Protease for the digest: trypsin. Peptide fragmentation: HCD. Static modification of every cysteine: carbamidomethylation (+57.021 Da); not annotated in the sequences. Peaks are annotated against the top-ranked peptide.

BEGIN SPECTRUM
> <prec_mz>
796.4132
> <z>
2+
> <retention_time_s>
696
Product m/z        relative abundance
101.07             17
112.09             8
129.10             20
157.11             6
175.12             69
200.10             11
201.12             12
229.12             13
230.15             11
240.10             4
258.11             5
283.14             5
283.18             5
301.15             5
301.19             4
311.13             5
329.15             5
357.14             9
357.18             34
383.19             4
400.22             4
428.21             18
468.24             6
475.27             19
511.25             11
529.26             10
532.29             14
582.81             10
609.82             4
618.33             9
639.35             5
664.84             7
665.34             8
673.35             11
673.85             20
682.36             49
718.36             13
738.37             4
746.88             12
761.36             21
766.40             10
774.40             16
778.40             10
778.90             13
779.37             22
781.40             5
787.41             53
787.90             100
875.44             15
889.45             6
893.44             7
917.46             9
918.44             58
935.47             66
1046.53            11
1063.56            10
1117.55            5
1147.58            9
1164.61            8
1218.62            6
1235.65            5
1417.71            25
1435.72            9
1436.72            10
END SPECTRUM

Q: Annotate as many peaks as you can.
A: Imm-Q (101.07) | Imm-R-NH3 (112.09) | y1-H2O (157.11) | y1 (175.12) | QA internal (200.10) | a2 (201.12) | b2 (229.12) | TK internal (230.15) | EQ-H2O internal (240.10) | EQ internal (258.11) | QAT-H2O internal (283.14) | ATK-H2O internal (283.18) | QAT internal (301.15) | ATK internal (301.19) | EQA-H2O internal (311.13) | EQA internal (329.15) | b3 (357.18) | a4 (400.22) | b4 (428.21) | y8^2+ (468.24) | y4 (475.27) | b5-H2O (511.25) | b5 (529.26) | y9^2+ (532.29) | y10^2+ (582.81) | y11-NH3^2+ (609.82) | y11^2+ (618.33) | b6-H2O (639.35) | y12-H2O^2+ (673.35) | y12-NH3^2+ (673.85) | y12^2+ (682.36) | y13-NH3^2+ (738.37) | y13^2+ (746.88) | precursor-H2O^2+ (787.41) | precursor-NH3^2+ (787.90) | y8-H2O (917.46) | y8-NH3 (918.44) | y8 (935.47) | y9-NH3 (1046.53) | y9 (1063.56) | b10 (1117.55) | y10-NH3 (1147.58) | y10 (1164.61) | y11-NH3 (1218.62) | y11 (1235.65) | b13 (1417.71)

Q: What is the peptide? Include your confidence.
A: VEQATKPSFESGRR
Confidence: very strong

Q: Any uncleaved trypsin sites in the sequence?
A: Yes: after R13 (1 in all).

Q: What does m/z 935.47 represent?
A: It is y8 at m/z 935.47: the last 8 residues (PSFESGRR), charge 1+.

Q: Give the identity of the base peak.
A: m/z 787.90 is assigned as precursor-NH3^2+, that is, the whole peptide after loss of ammonia.